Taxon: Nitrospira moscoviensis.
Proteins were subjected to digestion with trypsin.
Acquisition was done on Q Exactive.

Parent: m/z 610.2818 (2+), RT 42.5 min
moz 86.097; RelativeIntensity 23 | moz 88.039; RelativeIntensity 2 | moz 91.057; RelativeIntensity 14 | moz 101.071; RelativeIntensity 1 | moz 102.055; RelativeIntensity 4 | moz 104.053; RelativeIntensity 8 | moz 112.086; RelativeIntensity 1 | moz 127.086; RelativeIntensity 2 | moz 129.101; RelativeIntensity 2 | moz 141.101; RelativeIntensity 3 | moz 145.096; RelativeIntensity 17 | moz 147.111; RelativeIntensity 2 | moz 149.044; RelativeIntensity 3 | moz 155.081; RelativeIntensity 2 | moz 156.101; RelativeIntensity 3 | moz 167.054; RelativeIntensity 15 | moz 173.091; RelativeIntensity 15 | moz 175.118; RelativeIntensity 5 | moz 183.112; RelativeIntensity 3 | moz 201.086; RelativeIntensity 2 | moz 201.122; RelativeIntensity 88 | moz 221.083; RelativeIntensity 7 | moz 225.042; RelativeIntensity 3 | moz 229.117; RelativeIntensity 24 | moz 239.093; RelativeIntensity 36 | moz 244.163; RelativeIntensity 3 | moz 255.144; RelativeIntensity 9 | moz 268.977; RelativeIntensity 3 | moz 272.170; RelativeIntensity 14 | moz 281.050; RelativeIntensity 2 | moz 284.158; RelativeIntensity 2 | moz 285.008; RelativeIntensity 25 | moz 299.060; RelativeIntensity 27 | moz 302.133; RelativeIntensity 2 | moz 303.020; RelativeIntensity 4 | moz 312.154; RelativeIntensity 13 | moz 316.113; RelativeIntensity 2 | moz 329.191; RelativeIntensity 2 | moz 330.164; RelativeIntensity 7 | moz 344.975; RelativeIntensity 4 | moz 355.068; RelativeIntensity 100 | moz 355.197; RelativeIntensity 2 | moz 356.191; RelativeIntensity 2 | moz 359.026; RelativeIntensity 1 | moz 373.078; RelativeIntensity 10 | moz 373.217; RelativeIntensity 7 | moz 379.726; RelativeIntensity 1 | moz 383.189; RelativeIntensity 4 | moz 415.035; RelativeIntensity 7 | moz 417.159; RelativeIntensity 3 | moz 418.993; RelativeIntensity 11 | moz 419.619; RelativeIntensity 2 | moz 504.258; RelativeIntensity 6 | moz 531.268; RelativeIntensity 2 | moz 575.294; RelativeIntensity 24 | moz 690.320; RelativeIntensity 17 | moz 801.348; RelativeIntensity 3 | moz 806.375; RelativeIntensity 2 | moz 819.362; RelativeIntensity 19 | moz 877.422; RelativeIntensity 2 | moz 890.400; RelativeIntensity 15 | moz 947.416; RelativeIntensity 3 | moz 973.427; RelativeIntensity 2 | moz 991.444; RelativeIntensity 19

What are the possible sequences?
DITAEDAMTPR (confidence 99%)

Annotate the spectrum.
Imm-L/I = 86.097 | a1+ = 88.039 | Imm-E = 102.055 | Imm-M = 104.053 | Imm-R-NH3 = 112.086 | internal-TA-CO = 145.096 | internal-TA-H2O = 155.081 | internal-TA = 173.091 | y1+ = 175.118 | internal-AE = 201.086 | a2+ = 201.122 | b2+ = 229.117 | y2-NH3+ = 255.144 | y2+ = 272.170 | internal-TAE = 302.133 | b3-H2O+ = 312.154 | internal-AED = 316.113 | b3+ = 330.164 | y3-NH3+ = 356.191 | y3+ = 373.217 | b4-H2O+ = 383.189 | internal-TAED = 417.159 | y4+ = 504.258 | y5+ = 575.294 | y6+ = 690.320 | y7-H2O+ = 801.348 | y7+ = 819.362 | y8+ = 890.400 | y9-H2O+ = 973.427 | y9+ = 991.444

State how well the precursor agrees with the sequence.
Expected m/z 610.2848; deviation -4.9 ppm.

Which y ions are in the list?
y1, y2, y3, y4, y5, y6, y7, y8 and y9.